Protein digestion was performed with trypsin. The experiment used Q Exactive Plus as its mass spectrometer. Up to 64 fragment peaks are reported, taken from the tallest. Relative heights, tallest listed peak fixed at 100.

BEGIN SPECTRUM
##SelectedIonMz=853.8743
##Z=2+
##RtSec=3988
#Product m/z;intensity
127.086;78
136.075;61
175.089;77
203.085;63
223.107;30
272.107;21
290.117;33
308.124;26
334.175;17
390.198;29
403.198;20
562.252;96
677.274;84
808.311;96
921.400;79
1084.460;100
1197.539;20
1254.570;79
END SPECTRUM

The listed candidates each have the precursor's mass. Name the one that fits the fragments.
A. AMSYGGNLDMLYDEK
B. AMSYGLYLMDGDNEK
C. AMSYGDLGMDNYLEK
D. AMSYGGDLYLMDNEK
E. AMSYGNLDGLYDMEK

B
Matched b and y ions by option: 4 for A, 10 for B, 4 for C, 5 for D and 4 for E.

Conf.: confident
Fragment matches: [(390.198, "y3 +NEK"), (562.252, "y5 +GD"), (677.274, "y6 +D"), (808.311, "y7 +M"), (921.400, "y8 +L"), (1084.460, "y9 +Y"), (1197.539, "y10 +L"), (1254.570, "y11 +G"), (203.085, "b2 +AM"), (290.117, "b3 +S"), (272.107, "b3-H2O"), (175.089, "a2"), (308.124, "internal SYG"), (334.175, "internal YGL"), (136.075, "immonium Y")]